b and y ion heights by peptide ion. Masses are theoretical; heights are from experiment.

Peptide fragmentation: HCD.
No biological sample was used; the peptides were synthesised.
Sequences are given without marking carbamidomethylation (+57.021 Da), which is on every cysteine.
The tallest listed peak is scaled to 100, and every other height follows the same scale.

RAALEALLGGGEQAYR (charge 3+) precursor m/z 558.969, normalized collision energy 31
175.119 | 6% y(1)
269.143 | 1% y(4)(2+)
271.158 | 2% b(5)(2+)
299.183 | 1% b(3)
306.677 | 6% b(6)(2+)
338.182 | 6% y(2)
362.175 | 1% y(6)(2+)
363.219 | 4% b(7)(2+)
390.685 | 2% y(7)(2+)
409.219 | 8% y(3)
412.267 | 2% b(4)
419.196 | 2% y(8)(2+)
419.761 | 2% b(8)(2+)
448.272 | 1% b(9)(2+)
475.738 | 3% y(9)(2+)
537.278 | 13% y(4)
541.309 | 16% b(5)
612.346 | 61% b(6)
666.321 | 4% y(5)
669.362 | 1% b(14)(2+)
723.342 | 10% y(6)
725.430 | 82% b(7)
780.363 | 25% y(7)
837.385 | 100% y(8)
838.515 | 6% b(8)
895.536 | 3% b(9)
950.469 | 19% y(9)
1009.579 | 1% b(11)
1063.553 | 1% y(10)
1134.590 | 1% y(11)

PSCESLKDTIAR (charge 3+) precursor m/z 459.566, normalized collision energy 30
175.119 | 19% y(1)
185.092 | 9% b(2)
246.156 | 7% y(2)
352.208 | 10% y(6)(2+)
359.240 | 4% y(3)
452.267 | 10% y(8)(2+)
474.165 | 6% b(4)
516.788 | 7% y(9)(2+)
561.197 | 7% b(5)
575.315 | 50% y(5)
596.803 | 23% y(10)(2+)
640.319 | 100% y(11)(2+)
703.410 | 21% y(6)
903.526 | 8% y(8)
1032.568 | 6% y(9)

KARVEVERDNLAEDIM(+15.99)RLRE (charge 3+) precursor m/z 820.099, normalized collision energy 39
148.060 | 32% y(1)
200.139 | 15% b(2)
304.162 | 15% y(2)
356.240 | 29% b(3)
417.237 | 19% y(6)(2+)
417.246 | 19% y(3)
484.785 | 11% b(8)(2+)
542.299 | 50% b(9)(2+)
584.352 | 19% b(5)
599.320 | 14% b(10)(2+)
691.381 | 12% b(12)(2+)
755.902 | 19% b(13)(2+)
812.462 | 26% b(7)
813.416 | 100% b(14)(2+)